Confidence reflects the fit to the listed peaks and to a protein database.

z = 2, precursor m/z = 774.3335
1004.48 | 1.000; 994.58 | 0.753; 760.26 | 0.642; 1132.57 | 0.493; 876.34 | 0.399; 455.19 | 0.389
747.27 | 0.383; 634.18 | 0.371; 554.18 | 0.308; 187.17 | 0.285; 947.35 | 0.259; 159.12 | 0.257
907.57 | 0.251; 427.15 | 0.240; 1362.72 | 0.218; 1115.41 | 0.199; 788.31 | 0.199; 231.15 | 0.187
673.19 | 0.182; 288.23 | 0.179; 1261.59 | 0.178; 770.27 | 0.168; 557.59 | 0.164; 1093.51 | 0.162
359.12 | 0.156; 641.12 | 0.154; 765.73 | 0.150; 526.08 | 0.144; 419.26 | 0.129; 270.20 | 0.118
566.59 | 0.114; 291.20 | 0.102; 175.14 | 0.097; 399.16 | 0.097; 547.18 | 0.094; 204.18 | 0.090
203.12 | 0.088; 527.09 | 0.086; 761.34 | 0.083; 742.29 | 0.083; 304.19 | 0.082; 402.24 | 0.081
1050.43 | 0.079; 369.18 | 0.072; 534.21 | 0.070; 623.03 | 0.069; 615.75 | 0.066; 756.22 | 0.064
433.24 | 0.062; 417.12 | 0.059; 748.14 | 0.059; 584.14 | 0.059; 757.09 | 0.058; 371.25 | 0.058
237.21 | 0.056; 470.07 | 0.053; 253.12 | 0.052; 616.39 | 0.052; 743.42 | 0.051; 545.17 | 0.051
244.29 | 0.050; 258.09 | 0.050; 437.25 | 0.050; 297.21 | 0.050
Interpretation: SDDHVSFPEDQSGK
How sure: 99%
Could also be: -
PTMs: none
Molecular formula: C64H94N18O27
Intensity explained: 42%
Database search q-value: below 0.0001
Protein match: Rho GTPase-activating protein 32 (ARHGAP32, A7KAX9)
Species: Homo sapiens
Residues the ladder does not order: S1-D2, P8-E9, G13-K14
What each peak is: a2 at 175.14, y2-NH3 at 187.17, b2 at 203.12, y2 at 204.18, y3 at 291.20, y4-NH3 at 402.24, y4 at 419.26, a4 at 427.15, b4-H2O at 437.25, b4 at 455.19, y5 at 534.21, y10^2+ at 547.18, b5 at 554.18, y11^2+ at 615.75, b6 at 641.12, y7-H2O at 742.29, y7-H2O isotope at 743.42, y7 at 760.26, y7 isotope at 761.34, b7-H2O at 770.27, b7 at 788.31, y8 at 907.57, y9 at 994.58, y10 at 1093.51

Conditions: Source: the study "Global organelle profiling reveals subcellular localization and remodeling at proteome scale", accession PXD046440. Species listed for the study: Homo sapiens and Human coronavirus OC43. Sample conditions: strain: HEK293; material: cells. Proteolysis: trypsin. Data were collected with HCD fragmentation on Orbitrap Fusion Lumos. Fragment masses are of low resolution, good to about 0.5 m/z.